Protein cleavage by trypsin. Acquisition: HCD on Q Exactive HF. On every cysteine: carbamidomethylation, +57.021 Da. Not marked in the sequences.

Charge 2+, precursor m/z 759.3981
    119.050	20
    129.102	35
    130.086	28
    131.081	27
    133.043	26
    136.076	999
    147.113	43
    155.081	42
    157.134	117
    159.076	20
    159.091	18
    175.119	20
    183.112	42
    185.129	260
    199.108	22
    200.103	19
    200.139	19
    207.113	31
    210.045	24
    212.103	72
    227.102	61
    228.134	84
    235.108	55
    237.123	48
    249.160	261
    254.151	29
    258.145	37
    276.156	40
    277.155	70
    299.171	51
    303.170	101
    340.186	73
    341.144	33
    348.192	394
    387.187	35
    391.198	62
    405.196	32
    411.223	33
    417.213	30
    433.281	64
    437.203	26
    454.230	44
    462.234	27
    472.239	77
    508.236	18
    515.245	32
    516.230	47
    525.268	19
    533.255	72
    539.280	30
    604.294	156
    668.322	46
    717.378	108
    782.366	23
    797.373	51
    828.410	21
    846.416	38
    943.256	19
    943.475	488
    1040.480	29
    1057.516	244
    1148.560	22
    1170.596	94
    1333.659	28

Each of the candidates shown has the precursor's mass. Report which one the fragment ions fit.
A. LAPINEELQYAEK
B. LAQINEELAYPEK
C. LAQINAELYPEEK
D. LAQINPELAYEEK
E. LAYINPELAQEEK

Answer E: LAYINPELAQEEK. Count of matched b and y ions: 4 for A, 4 for B, 6 for C, 5 for D and 14 for E.

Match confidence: almost certain
Ions assigned: 136.076 imm Y | 943.475 y(8) | 348.192 b(3) | 249.160 internal YI-CO | 185.129 b(2) | 1057.516 y(9) | 604.294 y(5) | 157.134 a(2) | 717.378 y(6) | 1170.596 y(10) | 228.134 internal IN | 472.239 y(8)++ | 340.186 internal PEL | 533.255 y(4) | 212.103 internal NP | 277.155 internal YI | 391.198 internal YIN | 227.102 internal PE | 235.108 internal AY | 516.230 y(4)-NH3 | 668.322 internal PELAQE | 454.230 internal INPE | 147.113 y(1) | 276.156 y(2) | 846.416 y(7) | 258.145 y(2)-H2O | 387.187 y(3)-H2O | 129.102 y(1)-H2O | 411.223 internal PELA | 341.144 internal NPE | 405.196 y(3) | 515.245 y(4)-H2O | 207.113 internal AY-CO | 539.280 internal PELAQ | 1040.480 y(9)-NH3 | 1333.659 y(11) | 130.086 y(1)-NH3 | 462.234 internal AYIN | 199.108 internal PE-CO | 828.410 y(7)-H2O | 200.103 internal AQ | 200.139 internal IN-CO